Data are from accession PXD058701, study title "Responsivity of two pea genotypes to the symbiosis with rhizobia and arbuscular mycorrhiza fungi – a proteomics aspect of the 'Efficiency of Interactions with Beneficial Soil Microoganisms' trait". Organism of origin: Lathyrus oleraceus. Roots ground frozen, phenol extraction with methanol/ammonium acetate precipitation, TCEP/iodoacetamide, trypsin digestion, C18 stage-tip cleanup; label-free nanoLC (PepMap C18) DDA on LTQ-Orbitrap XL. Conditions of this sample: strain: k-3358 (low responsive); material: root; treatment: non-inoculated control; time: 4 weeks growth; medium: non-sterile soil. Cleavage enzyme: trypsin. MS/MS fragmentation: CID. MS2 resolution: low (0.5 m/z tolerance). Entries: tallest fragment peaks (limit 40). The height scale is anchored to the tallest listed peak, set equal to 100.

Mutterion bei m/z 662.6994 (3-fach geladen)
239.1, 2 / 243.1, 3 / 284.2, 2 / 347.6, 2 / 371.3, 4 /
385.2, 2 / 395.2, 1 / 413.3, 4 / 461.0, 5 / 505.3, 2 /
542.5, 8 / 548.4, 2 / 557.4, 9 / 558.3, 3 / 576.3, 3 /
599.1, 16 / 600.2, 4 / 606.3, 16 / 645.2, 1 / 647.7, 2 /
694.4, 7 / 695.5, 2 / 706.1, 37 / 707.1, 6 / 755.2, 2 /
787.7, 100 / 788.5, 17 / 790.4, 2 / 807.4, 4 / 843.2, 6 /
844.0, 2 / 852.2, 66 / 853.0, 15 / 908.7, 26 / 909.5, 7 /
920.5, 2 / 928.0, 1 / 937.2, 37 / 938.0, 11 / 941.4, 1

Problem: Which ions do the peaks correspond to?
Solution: 371.3 = y_3 +PVR, 557.4 = y_4 +W, 694.4 = y_5 +H, 807.4 = y_6 +I, 461.0 = y_7²⁺ +L, 542.5 = y_8²⁺ +Y, 599.1 = y_9²⁺ +L, 706.1 = y_11²⁺ +VD, 787.7 = y_12²⁺ +Y, 852.2 = y_13²⁺ +E, 908.7 = y_14²⁺ +L, 606.3 = y_14³⁺, 937.2 = y_15²⁺ +G, 284.2 = b_3 +LGL, 413.3 = b_4 +E, 576.3 = b_5 +Y, 695.5 = y_5 13C

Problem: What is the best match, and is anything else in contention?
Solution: LGLEYVDLYLIHWPVR
Est. probability: 0.99
Close rivals: nothing close